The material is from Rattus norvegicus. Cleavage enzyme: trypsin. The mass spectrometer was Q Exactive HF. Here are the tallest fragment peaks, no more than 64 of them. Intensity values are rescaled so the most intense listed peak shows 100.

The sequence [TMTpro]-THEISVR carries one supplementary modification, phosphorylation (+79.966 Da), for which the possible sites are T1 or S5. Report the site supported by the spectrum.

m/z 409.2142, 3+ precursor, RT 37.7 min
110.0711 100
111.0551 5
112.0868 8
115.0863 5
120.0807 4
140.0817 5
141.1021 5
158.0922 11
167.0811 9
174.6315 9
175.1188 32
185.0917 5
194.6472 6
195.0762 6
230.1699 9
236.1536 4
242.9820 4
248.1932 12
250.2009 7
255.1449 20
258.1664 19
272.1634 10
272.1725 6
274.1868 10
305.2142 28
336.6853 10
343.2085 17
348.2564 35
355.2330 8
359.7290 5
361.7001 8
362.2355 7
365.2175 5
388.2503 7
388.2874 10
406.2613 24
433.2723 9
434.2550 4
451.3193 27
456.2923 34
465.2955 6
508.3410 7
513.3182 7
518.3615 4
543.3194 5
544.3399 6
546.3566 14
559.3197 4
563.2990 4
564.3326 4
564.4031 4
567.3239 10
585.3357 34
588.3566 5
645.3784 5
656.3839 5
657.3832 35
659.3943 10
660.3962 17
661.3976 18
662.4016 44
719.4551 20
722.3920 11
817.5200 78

Site assignment: S5 ([TMTpro]-THEIS[Phospho]VR). Take b2++ at 272.1634, b3++ at 336.6853 and b1 at 406.2613: this evidence fits S5 and not T1.

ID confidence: 99%
Fragment ions:
110.07,imm(H)
112.09,imm(R-NH3)
158.09,y1-NH3
175.12,y1
272.16,b2++
274.19,y2
305.21,tag ion
336.69,b3++
343.21,y3-H3PO4
361.70,y6-H3PO4++
406.26,b1
456.29,y4-H3PO4
543.32,b2
585.34,y5-H3PO4
722.39,y6-H3PO4